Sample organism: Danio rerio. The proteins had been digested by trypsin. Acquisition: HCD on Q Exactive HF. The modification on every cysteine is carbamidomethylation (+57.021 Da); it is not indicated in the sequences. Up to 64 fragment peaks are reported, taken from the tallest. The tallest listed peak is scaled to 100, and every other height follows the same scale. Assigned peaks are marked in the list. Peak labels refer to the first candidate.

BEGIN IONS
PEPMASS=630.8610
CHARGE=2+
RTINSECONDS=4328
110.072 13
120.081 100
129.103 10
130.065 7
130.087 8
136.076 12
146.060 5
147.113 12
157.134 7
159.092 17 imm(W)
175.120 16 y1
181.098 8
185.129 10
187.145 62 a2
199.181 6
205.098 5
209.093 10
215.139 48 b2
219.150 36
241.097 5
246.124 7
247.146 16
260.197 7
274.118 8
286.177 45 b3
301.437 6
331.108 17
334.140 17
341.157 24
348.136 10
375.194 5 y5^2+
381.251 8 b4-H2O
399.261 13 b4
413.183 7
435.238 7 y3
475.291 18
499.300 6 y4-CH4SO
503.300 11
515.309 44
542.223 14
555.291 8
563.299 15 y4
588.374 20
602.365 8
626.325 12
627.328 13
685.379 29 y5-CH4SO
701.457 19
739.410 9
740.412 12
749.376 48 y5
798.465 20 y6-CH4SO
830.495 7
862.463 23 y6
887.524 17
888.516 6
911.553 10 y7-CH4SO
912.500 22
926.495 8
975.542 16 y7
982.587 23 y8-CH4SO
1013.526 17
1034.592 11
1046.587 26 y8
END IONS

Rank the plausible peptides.
TLALLWQLM[+15.9949]R 99%